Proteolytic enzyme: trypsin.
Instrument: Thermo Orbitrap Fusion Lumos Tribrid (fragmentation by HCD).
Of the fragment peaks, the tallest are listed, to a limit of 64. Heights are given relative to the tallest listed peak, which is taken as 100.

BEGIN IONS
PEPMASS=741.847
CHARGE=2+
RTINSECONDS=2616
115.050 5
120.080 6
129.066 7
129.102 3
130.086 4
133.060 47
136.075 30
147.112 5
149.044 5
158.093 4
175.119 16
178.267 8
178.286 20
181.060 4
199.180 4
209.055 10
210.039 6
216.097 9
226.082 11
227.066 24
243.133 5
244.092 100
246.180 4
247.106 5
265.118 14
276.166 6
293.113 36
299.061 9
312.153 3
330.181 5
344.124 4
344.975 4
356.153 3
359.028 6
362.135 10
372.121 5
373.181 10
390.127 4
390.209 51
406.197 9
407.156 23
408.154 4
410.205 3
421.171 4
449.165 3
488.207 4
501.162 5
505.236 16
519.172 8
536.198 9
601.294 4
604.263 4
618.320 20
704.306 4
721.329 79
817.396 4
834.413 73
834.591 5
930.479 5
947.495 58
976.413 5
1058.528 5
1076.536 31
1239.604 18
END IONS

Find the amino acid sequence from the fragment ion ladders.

Converting the precursor at m/z 741.847 (2+) to neutral mass gives 1481.679 Da.

y-ion series, C-terminus onward, starting at 19.018 (water plus a proton):
y1 175.119: +156.101 = R
y2 276.166: +101.047 = T
y3 390.209: +114.043 = N
y4 505.236: +115.027 = D
y5 618.320: +113.084 = L/I
y6 721.329: +103.009 = C
y7 834.413: +113.084 = L/I
y8 947.495: +113.082 = L/I
y9 1076.536: +129.041 = E
y10 1239.604: +163.068 = Y
Interval from the last y ion to the full peptide (MH+): 243.08 = tentatively D + Q, or E + N, or G + W, order unknown

Reading the b ions from the N-terminus, with a proton (1.007) as the start:
b2 244.092: +243.085 = tentatively D + Q, or E + N, or G + W, order unknown
b3 407.156: +163.064 = Y
b4 536.198: +129.042 = E

The steps fix [243.085]YELLCLDNTR, where a mass stands for residues that they leave open. Read L as L or I.

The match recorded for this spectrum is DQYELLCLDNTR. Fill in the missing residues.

The gap of 243.085 is DQ, calculated 243.086.
The whole peptide comes to 1481.682 Da, against 1481.679 measured.

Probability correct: 0.99
Fragment annotation: b2 at 244.092, y6 at 721.329, y7 at 834.413, y8 at 947.495, y3 at 390.209, internal-YE at 293.113, y9 at 1076.536, imm. Y at 136.075, b2-NH3 at 227.066, b3 at 407.156, y5 at 618.320, y10 at 1239.604, y1 at 175.119, y4 at 505.236, internal-YE-CO at 265.118, b2-H2O at 226.082, y3-NH3 at 373.181, b4 at 536.198, internal-YEL at 406.197, a2 at 216.097, b4-NH3 at 519.172, y2 at 276.166, y9-H2O at 1058.528, internal-EL at 243.133, y4-NH3 at 488.207, b3-NH3 at 390.127, y1-NH3 at 158.093, y5-NH3 at 601.294, y6-NH3 at 704.306, internal-QYE at 421.171